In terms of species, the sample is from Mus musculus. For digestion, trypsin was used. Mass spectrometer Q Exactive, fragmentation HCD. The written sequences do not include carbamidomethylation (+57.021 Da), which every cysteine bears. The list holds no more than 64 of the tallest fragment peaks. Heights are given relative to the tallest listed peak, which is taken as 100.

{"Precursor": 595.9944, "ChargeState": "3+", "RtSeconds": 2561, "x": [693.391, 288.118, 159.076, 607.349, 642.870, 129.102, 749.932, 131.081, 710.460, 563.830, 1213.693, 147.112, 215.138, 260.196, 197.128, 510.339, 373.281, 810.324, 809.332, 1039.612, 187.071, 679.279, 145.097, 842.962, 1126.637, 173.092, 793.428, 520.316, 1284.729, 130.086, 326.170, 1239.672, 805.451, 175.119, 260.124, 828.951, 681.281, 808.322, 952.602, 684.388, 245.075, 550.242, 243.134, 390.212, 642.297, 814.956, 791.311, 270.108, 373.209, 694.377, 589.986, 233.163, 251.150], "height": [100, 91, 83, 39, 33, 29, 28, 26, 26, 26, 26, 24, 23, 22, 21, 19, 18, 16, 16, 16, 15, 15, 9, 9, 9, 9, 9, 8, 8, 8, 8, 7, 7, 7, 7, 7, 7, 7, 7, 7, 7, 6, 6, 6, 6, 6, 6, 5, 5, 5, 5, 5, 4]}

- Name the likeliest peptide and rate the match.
  TGEITASSSK(+114.04)SLHLLK, probability 0.99

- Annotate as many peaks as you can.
  147.112 = y1, 260.196 = y2, 373.281 = y3, 510.339 = y4, 710.460 = y6, 952.602 = y7, 1039.612 = y8, 520.316 = y8^2, 563.830 = y9^2, 1213.693 = y10, 607.349 = y10^2, 1284.729 = y11, 642.870 = y11^2, 693.391 = y12^2, 749.932 = y13^2, 842.962 = y15^2, 159.076 = b2, 288.118 = b3, 129.102 = y1-H2O, 130.086 = y1-NH3, 684.388 = y12-H2O^2, 805.451 = y14-H2O^2, 270.108 = b3-H2O, 131.081 = a2, 260.124 = a3, 589.986 = precursor-H2O^3, 145.097 = int TA-CO, 173.092 = int TA, 187.071 = int GE, 197.128 = int IT-H2O, 215.138 = int IT, 243.134 = int EI, 251.150 = int LH, 373.209 = int ITAS

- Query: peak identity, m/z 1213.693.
  m/z 1213.693 is identified as y10, representing the last 10 residues (SSSKSLHLLK), charge 1+.